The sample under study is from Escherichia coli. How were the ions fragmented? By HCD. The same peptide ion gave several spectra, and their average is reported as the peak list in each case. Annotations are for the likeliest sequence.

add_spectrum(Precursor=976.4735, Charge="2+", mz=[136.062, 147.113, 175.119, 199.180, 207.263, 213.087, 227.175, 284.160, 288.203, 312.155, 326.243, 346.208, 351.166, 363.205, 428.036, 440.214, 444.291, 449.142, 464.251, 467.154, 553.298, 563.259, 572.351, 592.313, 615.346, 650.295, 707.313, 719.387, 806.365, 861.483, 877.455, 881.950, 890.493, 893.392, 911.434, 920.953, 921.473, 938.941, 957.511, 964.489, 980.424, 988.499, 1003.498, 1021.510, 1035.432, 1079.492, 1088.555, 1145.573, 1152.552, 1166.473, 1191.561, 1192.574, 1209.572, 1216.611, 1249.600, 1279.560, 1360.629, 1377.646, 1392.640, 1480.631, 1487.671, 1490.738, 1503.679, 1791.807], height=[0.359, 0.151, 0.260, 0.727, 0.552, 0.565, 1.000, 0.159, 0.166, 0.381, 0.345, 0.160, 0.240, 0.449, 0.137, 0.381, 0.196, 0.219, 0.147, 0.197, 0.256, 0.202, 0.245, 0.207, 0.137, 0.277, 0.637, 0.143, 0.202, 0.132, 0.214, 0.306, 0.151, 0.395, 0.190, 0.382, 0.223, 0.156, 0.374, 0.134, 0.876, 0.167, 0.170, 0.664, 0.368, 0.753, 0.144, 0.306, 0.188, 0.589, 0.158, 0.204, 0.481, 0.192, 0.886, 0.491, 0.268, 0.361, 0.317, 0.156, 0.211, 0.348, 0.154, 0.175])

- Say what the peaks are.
  y(1) 175.119; y(2) 288.203; y(4) 444.291; y(6) 572.351; y(7) 719.387; y(9) 877.455; y(10) 964.489; y(11) 1021.510; y(12) 1152.552; y(13) 1209.572; b(2) 227.175; b(3) 326.243; y(11)-CH4SO 957.511; y(11)-H2O 1003.498; y(12)-CH4SO 1088.555; y(13)-CH4SO 1145.573; y(13)-H2O 1191.561; y(14)-CH4SO 1216.611; a(2) 199.180; y(13)-H2O isotope 1192.574

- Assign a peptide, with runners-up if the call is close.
  1) IIVAC[Carbamidomethyl]DAGMGSSAM[Oxidation]GAGVLR, firm

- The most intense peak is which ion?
  At m/z 227.175: b(2), corresponding to the first 2 residues (II), charge 1+.